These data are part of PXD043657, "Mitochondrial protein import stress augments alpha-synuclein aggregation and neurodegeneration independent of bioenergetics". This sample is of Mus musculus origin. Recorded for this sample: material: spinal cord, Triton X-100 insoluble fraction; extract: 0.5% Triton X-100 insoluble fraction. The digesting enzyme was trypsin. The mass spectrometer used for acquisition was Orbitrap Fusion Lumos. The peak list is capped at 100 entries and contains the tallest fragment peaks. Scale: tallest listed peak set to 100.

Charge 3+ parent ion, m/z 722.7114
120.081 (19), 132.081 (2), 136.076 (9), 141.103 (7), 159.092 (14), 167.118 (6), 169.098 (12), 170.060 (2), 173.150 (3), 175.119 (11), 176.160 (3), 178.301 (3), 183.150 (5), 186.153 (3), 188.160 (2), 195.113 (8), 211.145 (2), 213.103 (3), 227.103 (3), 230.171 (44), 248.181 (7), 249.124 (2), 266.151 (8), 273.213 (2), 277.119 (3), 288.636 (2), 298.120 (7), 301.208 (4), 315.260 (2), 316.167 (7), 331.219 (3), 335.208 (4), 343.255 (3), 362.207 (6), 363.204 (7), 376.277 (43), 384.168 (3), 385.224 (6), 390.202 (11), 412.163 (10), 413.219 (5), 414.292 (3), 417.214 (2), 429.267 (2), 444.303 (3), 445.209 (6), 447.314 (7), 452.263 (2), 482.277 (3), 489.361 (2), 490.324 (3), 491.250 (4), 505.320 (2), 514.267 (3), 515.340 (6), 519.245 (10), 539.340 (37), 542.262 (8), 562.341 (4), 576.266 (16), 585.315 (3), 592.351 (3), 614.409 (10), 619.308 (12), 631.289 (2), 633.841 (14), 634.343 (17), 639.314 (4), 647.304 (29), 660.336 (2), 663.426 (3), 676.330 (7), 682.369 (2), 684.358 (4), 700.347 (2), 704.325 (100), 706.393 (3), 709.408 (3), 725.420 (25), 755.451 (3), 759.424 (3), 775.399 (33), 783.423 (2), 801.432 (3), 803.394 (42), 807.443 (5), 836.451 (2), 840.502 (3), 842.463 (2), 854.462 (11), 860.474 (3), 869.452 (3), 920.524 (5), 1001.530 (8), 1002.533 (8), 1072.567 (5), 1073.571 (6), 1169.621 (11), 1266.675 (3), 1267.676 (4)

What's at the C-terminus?
K, that is, lysine.

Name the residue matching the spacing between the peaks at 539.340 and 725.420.
The gap is 186.080, which matches tryptophan (W), residue mass 186.079.

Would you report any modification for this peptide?
Yes, the peptide bears a TMT 6/10/11-plex tag on the N-terminus, carbamidomethylation on C1 and a TMT 6/10/11-plex tag on K15.

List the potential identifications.
[+229.1629]-C[+57.0215]EGAGVPPPAFEWYK[+229.1629]
Estimated confidence: 0.99
Other contenders: none

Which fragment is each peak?
| m/z | ion |
|---|---|
| 120.081 | immonium F |
| 136.076 | immonium Y |
| 141.103 | PA-28 internal |
| 159.092 | immonium W |
| 167.118 | PP-28 internal |
| 169.098 | PA internal |
| 195.113 | PP internal |
| 230.171 | whole tag |
| 249.124 | FE-28 internal |
| 266.151 | PPA internal |
| 277.119 | FE internal |
| 316.167 | PAF internal |
| 362.207 | a1 |
| 363.204 | PPPA internal |
| 376.277 | y1 |
| 390.202 | b1 |
| 413.219 | PPAF internal |
| 445.209 | PAFE internal |
| 491.250 | a2 |
| 519.245 | b2 |
| 539.340 | y2 |
| 542.262 | PPAFE internal |
| 576.266 | b3 |
| 585.315 | y7^2 |
| 619.308 | a4 |
| 631.289 | PAFEW internal |
| 633.841 | y8^2 |
| 634.343 | y8^2+i |
| 639.314 | PPPAFE internal |
| 647.304 | b4 |
| 676.330 | a5 |
| 682.369 | y9^2 |
| 704.325 | b5 |
| 725.420 | y3 |
| 775.399 | a6 |
| 803.394 | b6 |
| 836.451 | y4-18 |
| 854.462 | y4 |
| 1001.530 | y5 |
| 1002.533 | y5+i |
| 1072.567 | y6 |
| 1073.571 | y6+i |
| 1169.621 | y7 |
| 1266.675 | y8 |
| 1267.676 | y8+i |
Probable second peptide in the scan: [+229.1629]-ALTVPELTQQM[+15.9949]FDAK[+229.1629]/3 at m/z 722.74, with b2 414.292, y2 447.314, b3 515.340, y3 562.341, b4 614.409, y4 709.408, b6 840.502